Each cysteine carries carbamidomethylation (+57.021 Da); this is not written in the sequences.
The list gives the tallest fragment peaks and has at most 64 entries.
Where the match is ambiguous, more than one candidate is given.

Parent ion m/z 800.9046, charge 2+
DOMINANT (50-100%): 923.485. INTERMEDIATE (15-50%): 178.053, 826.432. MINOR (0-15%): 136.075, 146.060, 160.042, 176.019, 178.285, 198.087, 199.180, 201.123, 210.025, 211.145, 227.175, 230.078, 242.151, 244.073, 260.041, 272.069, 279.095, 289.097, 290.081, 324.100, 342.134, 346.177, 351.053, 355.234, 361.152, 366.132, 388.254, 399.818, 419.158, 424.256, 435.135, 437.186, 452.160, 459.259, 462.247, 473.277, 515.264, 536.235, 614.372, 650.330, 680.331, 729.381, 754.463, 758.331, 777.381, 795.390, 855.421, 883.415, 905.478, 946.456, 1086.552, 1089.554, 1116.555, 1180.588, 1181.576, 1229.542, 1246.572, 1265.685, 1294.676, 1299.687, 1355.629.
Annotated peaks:
mz,ion
923.485,y(9)
826.432,y(8)
1086.552,y(10)
1355.629,b(12)
289.097,QC internal
136.075,immonium Y
729.381,y(7)
355.234,b(3)
199.180,a(2)
462.247,y(9)^2
536.235,PPPED internal
452.160,QCY internal
242.151,LQ internal
1246.572,y(11)
227.175,b(2)
905.478,y(9)-H2O
855.421,b(7)-NH3
515.264,b(4)
1229.542,y(11)-NH3
324.100,CY internal
388.254,y(4)
Proposed sequence: LLQCYPPPEDAAVK (confident, 99%)
Mods: only the fixed ones
Chemical formula: C72H113N17O22S
Explained intensity: 54%
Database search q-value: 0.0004
Protein: AP-2 complex subunit alpha-1 (Ap2a1, P17426)
Neutral mass: 1599.795 Da
Stretches of unproven order: P8-D10, V13-K14

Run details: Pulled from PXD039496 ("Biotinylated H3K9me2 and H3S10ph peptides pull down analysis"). The sample was prepared from Mus musculus. Proteins were proteolysed with trypsin. Spectra from Orbitrap Fusion Lumos. Fragments with a clear isotope pattern were recalculated as singly charged ions.